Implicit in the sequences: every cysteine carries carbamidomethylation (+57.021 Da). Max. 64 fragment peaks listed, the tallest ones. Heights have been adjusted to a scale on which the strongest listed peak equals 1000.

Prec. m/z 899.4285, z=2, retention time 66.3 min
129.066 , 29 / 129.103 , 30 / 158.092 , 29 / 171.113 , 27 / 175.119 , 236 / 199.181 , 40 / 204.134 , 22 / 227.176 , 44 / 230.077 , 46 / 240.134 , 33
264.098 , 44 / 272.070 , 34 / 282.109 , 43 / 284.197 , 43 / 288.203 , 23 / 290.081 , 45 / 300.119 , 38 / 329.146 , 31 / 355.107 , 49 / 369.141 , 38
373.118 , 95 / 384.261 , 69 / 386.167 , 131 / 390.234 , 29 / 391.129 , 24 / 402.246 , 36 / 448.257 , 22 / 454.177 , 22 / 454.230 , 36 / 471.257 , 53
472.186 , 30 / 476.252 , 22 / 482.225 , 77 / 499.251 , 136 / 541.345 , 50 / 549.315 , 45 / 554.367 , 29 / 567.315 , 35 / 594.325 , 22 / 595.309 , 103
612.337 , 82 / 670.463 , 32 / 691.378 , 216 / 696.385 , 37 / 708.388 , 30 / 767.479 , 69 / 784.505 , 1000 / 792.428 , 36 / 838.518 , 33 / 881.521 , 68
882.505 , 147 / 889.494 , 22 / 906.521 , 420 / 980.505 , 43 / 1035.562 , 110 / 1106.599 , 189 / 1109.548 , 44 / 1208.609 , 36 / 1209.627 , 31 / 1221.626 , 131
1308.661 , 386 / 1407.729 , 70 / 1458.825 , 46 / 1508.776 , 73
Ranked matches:
- ECTVSDAEPIFFLNR, almost certain
Explained intensity: 38%
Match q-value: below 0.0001
Source protein: Acetyltransferase, GNAT family (TPHV1_250004, A0A0B7GYF5)
Position in protein: 5-19
Fragment assignments: y1-NH3 at 158.092, y1 at 175.119, b2-H2O at 272.070, b2 at 290.081, b3-H2O at 373.118, b3 at 391.129, y3 at 402.246, b4-H2O at 472.186, y4 at 549.315, y5 at 696.385, y7-NH3 at 889.494, y7 at 906.521, y8 at 1035.562, y9 at 1106.599, y10 at 1221.626, y11 at 1308.661, y12 at 1407.729, y13 at 1508.776
Probable co-eluting peptide: GISAFIVESTTPGFSVGK (2+, m/z 898.98): b2 at 171.113, y2 at 204.134, y4 at 390.234, b5 at 476.252, y6 at 594.325, y7 at 691.378, y8 at 792.428, y10 at 980.505, y11 at 1109.548

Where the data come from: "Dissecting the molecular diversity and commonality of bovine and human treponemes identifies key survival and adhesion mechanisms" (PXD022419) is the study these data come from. Conditions of this sample: organism: Treponema phagedenis; material: cell pellet. Peptides were produced with trypsin as the protease. The measurements were made on Q Exactive.